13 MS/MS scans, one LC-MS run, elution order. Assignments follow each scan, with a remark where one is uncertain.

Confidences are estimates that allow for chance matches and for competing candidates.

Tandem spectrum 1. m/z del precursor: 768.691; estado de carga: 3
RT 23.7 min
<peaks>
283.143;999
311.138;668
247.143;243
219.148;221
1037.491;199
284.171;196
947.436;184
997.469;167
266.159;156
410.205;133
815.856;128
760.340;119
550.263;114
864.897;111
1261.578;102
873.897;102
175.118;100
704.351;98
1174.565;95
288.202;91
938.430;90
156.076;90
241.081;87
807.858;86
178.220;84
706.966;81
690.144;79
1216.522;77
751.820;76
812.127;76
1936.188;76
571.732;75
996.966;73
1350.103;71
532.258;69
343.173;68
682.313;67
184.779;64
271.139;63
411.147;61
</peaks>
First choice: YFVFVQEESHTEEKHEHK picked at isotope +1
Posterior probability: 99%
PTMs: none
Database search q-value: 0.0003
Organism: Flavobacterium johnsoniae
Neutral mass: 2303.051 Da (M+1 peak)
Residues the ladder does not order: Y1-F2, V5-Q6, T11-K14, H15-E16, H17-K18
Peak annotations: 283.143 a2 | 311.138 b2 | 247.143 int FV | 219.148 int FV-CO | 1037.491 y8 | 284.171 y2 | 947.436 y15²⁺ | 997.469 y16²⁺ isotope | 266.159 y2-H2O | 410.205 b3 | 815.856 y13-NH3²⁺ | 760.340 y12²⁺ | 550.263 y4 | 864.897 y14-H2O²⁺ | 1261.578 y10 | 873.897 y14²⁺ | 1174.565 y9 | 938.430 y15-H2O²⁺ | 751.820 y12-NH3²⁺ | 996.966 y16²⁺ | 532.258 y4-H2O

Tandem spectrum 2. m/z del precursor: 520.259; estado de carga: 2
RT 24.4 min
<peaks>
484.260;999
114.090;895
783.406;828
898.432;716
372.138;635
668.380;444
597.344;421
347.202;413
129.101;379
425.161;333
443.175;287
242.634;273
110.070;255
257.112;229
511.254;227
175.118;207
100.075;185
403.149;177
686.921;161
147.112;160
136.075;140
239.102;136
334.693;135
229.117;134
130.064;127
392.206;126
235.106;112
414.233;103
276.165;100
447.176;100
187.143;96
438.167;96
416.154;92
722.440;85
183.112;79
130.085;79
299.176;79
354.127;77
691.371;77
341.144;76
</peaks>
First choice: [+42.0106]-VDDALHATR
Posterior probability: 90%
PTMs: acetylation on the N-terminus
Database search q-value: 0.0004
Organism: Flavobacterium johnsoniae
Neutral mass: 1038.503 Da
Residues the ladder does not order: none
Peak annotations: 484.260 y4 | 114.090 a1 | 783.406 y7 | 898.432 y8 | 372.138 b3 | 668.380 y6 | 597.344 y5 | 347.202 y3 | 425.161 b4-H2O | 443.175 b4 | 242.634 y4²⁺ | 110.070 imm H | 257.112 b2 | 511.254 precursor-H2O²⁺ | 175.118 y1 | 239.102 b2-H2O | 334.693 y6²⁺ | 229.117 a2 | 392.206 y7²⁺ | 276.165 y2 | 299.176 y5²⁺ | 354.127 b3-H2O

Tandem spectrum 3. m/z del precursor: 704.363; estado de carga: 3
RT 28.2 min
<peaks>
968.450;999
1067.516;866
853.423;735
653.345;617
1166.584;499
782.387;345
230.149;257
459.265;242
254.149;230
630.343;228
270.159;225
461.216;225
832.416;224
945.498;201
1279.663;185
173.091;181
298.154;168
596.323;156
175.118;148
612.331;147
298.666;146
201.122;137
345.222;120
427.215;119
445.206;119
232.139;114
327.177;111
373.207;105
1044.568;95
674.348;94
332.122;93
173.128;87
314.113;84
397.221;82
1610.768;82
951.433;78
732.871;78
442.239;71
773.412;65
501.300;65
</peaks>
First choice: ATVTKEW[+15.9949]IVVDAEGHNLGR
Posterior probability: 90%
PTMs: oxidation on W7
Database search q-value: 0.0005
Organism: Flavobacterium johnsoniae
Neutral mass: 2110.067 Da
Residues the ladder does not order: A1-T2, V3-T4
Peak annotations: 968.450 y9 | 1067.516 y10 | 853.423 y8 | 653.345 y6 | 1166.584 y11 | 782.387 y7 | 230.149 int TK | 459.265 y4 | 254.149 b3-H2O | 630.343 b6 | 832.416 b7 | 945.498 b8 | 1279.663 y12 | 173.091 b2 | 596.323 y5 | 175.118 y1 | 612.331 b6-H2O | 298.666 y5²⁺ | 201.122 int TV | 345.222 y3 | 427.215 y8²⁺ | 445.206 int EW[+15.9949]I | 232.139 y2 | 327.177 y6²⁺ | 373.207 b4 | 1044.568 b9 | 332.122 int EW[+15.9949] | 173.128 int TV-CO | 314.113 int EW[+15.9949]-H2O | 442.239 y4-NH3 | 501.300 b5

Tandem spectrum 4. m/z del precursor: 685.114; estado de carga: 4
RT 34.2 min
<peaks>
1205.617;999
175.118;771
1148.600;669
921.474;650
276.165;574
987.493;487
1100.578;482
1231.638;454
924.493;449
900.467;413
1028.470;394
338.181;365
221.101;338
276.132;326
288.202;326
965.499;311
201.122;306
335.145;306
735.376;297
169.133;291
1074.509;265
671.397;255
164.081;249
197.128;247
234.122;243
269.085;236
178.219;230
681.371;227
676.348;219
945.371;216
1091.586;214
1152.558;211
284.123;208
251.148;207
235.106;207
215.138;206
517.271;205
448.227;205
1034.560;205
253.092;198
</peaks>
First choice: VKDKELHDPVLSFQLSNDFHVLR picked at isotope +1
Posterior probability: 90%
PTMs: none
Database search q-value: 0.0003
Organism: Flavobacterium johnsoniae
Neutral mass: 2736.427 Da (M+1 peak)
Residues the ladder does not order: V1-D8, P9-S12, F13-Q14, N17-D18, F19-V21
Peak annotations: 175.118 y1 | 987.493 y8 | 1100.578 y9 | 900.467 y7 | 288.202 y2 | 965.499 b8 | 671.397 y5 | 681.371 b12²⁺

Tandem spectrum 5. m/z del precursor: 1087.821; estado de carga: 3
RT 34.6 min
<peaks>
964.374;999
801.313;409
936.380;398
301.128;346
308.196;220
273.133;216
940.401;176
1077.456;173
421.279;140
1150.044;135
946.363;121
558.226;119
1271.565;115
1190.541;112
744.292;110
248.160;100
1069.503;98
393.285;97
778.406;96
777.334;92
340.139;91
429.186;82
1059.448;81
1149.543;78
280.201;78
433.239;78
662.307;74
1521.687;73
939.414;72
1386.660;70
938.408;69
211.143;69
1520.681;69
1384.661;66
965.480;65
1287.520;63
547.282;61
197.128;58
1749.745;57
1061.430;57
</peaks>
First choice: HYGAEGEGYPPIIGAGGNGC[+57.0215]ILHYN[+0.9840]DNNATK picked at isotope +1
Posterior probability: 90%
PTMs: carbamidomethylation on C20 and deamidation on N25
Organism: Flavobacterium johnsoniae
Neutral mass: 3260.441 Da (M+1 peak)
Residues the ladder does not order: H1-Y2, G3-A4, G6-E7, P11-I12, I13-N18, G19-I21, N28-A29, T30-K31
Peak annotations: 964.374 b9 | 801.313 b8 | 936.380 a9 | 301.128 b2 | 308.196 int PPI | 273.133 a2 | 940.401 y8 | 1077.456 y9 | 421.279 int PPII | 946.363 b9-H2O | 558.226 b5 | 1271.565 b12 | 1190.541 y10 | 744.292 b7 | 248.160 y2 | 777.334 y7 | 340.139 b3-H2O | 429.186 b4 | 1059.448 y9-H2O | 433.239 y4 | 662.307 y6 | 1521.687 y13 isotope | 211.143 int PI | 1520.681 y13 | 547.282 y5 | 1061.430 b10

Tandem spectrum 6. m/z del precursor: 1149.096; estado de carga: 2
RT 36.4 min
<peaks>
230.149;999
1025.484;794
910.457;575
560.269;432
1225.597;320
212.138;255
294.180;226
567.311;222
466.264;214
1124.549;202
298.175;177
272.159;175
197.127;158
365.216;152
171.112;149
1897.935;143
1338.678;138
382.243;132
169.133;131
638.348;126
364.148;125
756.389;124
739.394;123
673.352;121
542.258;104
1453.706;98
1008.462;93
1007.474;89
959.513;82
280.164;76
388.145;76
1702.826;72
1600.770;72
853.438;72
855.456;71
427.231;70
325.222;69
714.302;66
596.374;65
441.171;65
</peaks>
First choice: GITKPVTFDITVN[+0.9840]GNTATTAFK
Posterior probability: 99%
PTMs: deamidation on N13
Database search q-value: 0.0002
Organism: Flavobacterium johnsoniae
Neutral mass: 2296.177 Da
Residues the ladder does not order: G1-I2, P5-V6, F21-K22
Peak annotations: 230.149 int TK | 1025.484 y10 | 910.457 y9 | 560.269 int PVTFD | 1225.597 y12 | 212.138 int TK-H2O | 294.180 y2 | 567.311 y5 | 466.264 y4 | 1124.549 y11 | 298.175 int PVT | 272.159 b3 | 197.127 int PV | 365.216 y3 | 171.112 b2 | 1897.935 y18 | 1338.678 y13 | 382.243 b4-H2O | 169.133 int PV-CO | 638.348 y6 | 364.148 int TFD | 739.394 y7 | 673.352 int PVTFDI | 1453.706 y14 | 1008.462 y10-NH3 | 1007.474 y10-H2O | 959.513 b9 | 280.164 int PVT-H2O | 388.145 int N[+0.9840]GNT | 1600.770 y15 | 853.438 y8 | 325.222 int KPV | 596.374 b6

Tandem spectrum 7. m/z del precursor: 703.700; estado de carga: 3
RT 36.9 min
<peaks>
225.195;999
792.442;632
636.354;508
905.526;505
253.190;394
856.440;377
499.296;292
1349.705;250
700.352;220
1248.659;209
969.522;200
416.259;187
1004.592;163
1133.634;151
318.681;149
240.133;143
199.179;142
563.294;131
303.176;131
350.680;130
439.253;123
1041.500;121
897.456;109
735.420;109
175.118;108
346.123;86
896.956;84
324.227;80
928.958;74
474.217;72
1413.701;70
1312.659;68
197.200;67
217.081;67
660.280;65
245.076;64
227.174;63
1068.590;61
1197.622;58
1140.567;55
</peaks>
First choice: [+26.0157]-ILADEKTDEVLGVHM[+15.9949]IGAR
Posterior probability: 90%
PTMs: an acetaldehyde adduct on the N-terminus and oxidation on M15
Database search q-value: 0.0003
Organism: Flavobacterium johnsoniae
Neutral mass: 2108.078 Da
Residues the ladder does not order: I1-L2, E5-K6, D8-E9, G12-V13, G17-A18
Peak annotations: 225.195 a2 | 792.442 y8-CH4SO | 636.354 y6-CH4SO | 905.526 y9-CH4SO | 253.190 b2 | 856.440 y8 | 499.296 y5-CH4SO | 1349.705 y13-CH4SO | 700.352 y6 | 1248.659 y12-CH4SO | 969.522 y9 | 416.259 y4 | 1004.592 y10-CH4SO | 1133.634 y11-CH4SO | 318.681 y6-CH4SO²⁺ | 563.294 y5 | 303.176 y3 | 350.680 y6²⁺ | 439.253 b4 | 1041.500 b9 | 897.456 y17-CH4SO²⁺ isotope | 735.420 y7-CH4SO | 175.118 y1 | 346.123 int TDE | 896.956 y17-CH4SO²⁺ | 324.227 b3 | 928.958 y17²⁺ | 474.217 int DEKT | 1413.701 y13 | 1312.659 y12 | 217.081 int TD | 245.076 int DE | 1068.590 y10 | 1140.567 b10

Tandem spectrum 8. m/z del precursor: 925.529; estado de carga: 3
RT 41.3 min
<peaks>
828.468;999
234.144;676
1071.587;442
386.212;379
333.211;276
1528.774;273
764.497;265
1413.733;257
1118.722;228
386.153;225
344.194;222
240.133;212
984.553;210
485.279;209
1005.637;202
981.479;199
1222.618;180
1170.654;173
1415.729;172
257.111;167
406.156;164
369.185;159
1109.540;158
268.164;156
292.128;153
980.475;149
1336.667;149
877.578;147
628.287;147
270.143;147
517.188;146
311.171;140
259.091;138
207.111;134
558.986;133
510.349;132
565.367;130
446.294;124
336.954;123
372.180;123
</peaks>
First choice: KPGILALALQIKN[+0.9840]NEVSGVPFVVPGGR
Posterior probability: 75%
Alternative assignments: KPGILALALQIKNN[+0.9840]EVSGVPFVVPGGR (15%)
Organism: Flavobacterium johnsoniae
Neutral mass: 2773.565 Da
Peak annotations (first sequence): 828.468 y8 | 1071.587 y11 | 386.212 y4 | 1528.774 y15 | 764.497 b8 | 1413.733 y14 | 1118.722 b11 | 344.194 int VPF | 984.553 y10 | 485.279 y5 | 1005.637 b10 | 1170.654 y12 | 369.185 y4-NH3 | 268.164 int PGI | 877.578 b9 | 311.171 int VPGG | 565.367 int PGILAL

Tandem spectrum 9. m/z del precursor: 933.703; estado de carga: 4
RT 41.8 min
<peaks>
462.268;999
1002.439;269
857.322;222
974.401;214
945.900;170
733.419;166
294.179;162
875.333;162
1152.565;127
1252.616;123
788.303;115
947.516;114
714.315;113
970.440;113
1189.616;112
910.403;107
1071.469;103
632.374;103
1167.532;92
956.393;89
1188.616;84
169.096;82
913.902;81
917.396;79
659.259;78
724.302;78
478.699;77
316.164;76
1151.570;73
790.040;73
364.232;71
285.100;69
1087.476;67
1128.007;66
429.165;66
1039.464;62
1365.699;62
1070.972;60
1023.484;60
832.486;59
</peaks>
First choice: HM[+31.9898]MNLESVITYEGTHDIHLLITGM[+15.9949]DVTGIPAFK
Posterior probability: 45%
Alternative assignments: HMM[+31.9898]NLESVITYEGTHDIHLLITGM[+15.9949]DVTGIPAFK (45%)
The site of the modification is ambiguous.
Organism: Flavobacterium johnsoniae
Neutral mass: 3730.783 Da
Peak annotations (first sequence): 462.268 y4 | 1002.439 b17²⁺ | 857.322 b7-H2O | 974.401 b8 | 945.900 b16²⁺ | 733.419 y7 | 294.179 y2 | 875.333 b7 | 1252.616 y12 | 788.303 b6 | 947.516 y9 | 714.315 b18³⁺ | 1189.616 y12-CH4SO isotope | 1071.469 b18²⁺ isotope | 632.374 y6 | 956.393 b8-H2O | 1188.616 y12-CH4SO | 169.096 int PA | 659.259 b5 | 478.699 b8-H2O²⁺ | 316.164 int PAF | 1151.570 y11 | 364.232 int IHL | 1087.476 b9 | 429.165 b7-H2O²⁺ | 1365.699 y13 | 1070.972 b18²⁺ | 832.486 y8

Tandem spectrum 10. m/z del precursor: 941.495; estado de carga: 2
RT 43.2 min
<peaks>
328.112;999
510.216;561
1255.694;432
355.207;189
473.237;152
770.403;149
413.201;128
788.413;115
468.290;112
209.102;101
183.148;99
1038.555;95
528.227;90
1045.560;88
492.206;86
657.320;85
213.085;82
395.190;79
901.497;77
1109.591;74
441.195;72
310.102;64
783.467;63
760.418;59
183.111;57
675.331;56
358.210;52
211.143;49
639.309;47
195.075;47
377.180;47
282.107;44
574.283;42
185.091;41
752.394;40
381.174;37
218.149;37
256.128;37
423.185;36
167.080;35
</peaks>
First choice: [+26.0157]-EGDLSVPIFDTTLIHAK
Posterior probability: 85%
PTMs: an acetaldehyde adduct on the N-terminus
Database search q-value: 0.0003
Organism: Flavobacterium johnsoniae
Neutral mass: 1880.975 Da
Residues the ladder does not order: E1-G2, P7-I8, F9-D10, T11-L13, A16-K17
Peak annotations: 328.112 b3 | 510.216 b5-H2O | 1255.694 y11 | 355.207 y3 | 473.237 int PIFD | 413.201 a4 | 468.290 y4 | 209.102 int HA | 183.148 int PI-CO | 528.227 b5 | 1045.560 y9 | 213.085 b2 | 441.195 b4 | 310.102 b3-H2O | 783.467 y7 | 675.331 int PIFDTT | 358.210 int PIF | 211.143 int PI | 195.075 b2-H2O | 574.283 int PIFDT | 185.091 a2 | 218.149 y2 | 423.185 b4-H2O

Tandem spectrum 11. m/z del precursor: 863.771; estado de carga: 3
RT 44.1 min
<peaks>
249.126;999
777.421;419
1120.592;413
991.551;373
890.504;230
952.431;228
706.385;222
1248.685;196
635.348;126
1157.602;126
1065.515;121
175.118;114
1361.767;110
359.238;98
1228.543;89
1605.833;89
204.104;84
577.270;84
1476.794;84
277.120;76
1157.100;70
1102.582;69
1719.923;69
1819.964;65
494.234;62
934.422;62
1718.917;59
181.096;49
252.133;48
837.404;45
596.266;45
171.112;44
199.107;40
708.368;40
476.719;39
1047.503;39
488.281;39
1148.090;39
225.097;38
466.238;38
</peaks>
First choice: M[+31.9898]IPTASHTLEDIKETLAAFEAIR
Posterior probability: 85%
PTMs: dioxidation on M1
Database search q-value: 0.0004
Organism: Flavobacterium johnsoniae
Neutral mass: 2588.291 Da
Residues the ladder does not order: M1-I2, P3-H7, A21-I22
Peak annotations: 249.126 a2 | 777.421 y7 | 1120.592 y10 | 991.551 y9 | 890.504 y8 | 706.385 y6 | 1248.685 y11 | 635.348 y5 | 1157.602 y21²⁺ isotope | 175.118 y1 | 1361.767 y12 | 359.238 y3 | 1228.543 b11 | 1605.833 y14 | 1476.794 y13 | 277.120 b2 | 1157.100 y21²⁺ | 1102.582 y10-H2O | 1719.923 y15 isotope | 1819.964 y16 | 494.234 int PTASH | 1718.917 y15 | 181.096 int PT-H2O | 171.112 int PT-CO | 199.107 int PT | 488.281 y4 | 1148.090 y21-H2O²⁺ | 225.097 int SH

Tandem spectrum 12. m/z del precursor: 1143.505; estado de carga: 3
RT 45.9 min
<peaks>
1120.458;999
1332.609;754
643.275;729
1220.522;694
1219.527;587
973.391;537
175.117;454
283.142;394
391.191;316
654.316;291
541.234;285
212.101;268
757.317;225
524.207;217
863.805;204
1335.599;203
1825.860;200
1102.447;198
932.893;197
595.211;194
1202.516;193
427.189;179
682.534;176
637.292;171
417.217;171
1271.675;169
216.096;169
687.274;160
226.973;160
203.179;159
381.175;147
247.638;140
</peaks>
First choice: FYN[+0.9840]NFAM[+15.9949]DFLYPNTNNILVFSENHDTDR
Posterior probability: 45%
Alternative assignments: FYNN[+0.9840]FAM[+15.9949]DFLYPNTNNILVFSENHDTDR (35%)
Neutral mass: 3427.493 Da
Peak annotations (first sequence): 1120.458 y9 | 1332.609 y11 | 643.275 y5 | 1220.522 y10 isotope | 1219.527 y10 | 973.391 y8 | 175.117 y1 | 283.142 a2 | 391.191 y3 | 654.316 int PNTNNI | 541.234 int PNTNN | 212.101 int PN | 757.317 y6 | 1102.447 y9-H2O | 427.189 int PNTN | 216.096 int NT | 687.274 b5

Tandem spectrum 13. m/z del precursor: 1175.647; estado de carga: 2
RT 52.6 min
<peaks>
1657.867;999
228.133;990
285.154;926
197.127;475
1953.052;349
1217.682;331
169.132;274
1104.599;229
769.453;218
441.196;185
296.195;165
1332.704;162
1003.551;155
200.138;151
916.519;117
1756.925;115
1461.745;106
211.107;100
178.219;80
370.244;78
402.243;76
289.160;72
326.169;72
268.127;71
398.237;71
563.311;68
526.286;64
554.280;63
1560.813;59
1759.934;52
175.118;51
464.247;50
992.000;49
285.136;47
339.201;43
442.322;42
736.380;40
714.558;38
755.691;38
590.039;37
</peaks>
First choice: no peptide assigned
Neutral mass: 2349.279 Da

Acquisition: The sample was sourced from Flavobacterium johnsoniae UW101. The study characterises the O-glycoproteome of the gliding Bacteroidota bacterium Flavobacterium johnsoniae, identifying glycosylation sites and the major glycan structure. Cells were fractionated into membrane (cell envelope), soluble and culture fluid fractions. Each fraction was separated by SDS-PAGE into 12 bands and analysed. The sample: strain: UW101; material: soluble fraction; extract: SDS-PAGE gel bands, trypsin digest. Proteins were cut into peptides with trypsin. Instrument used: Orbitrap Fusion Lumos.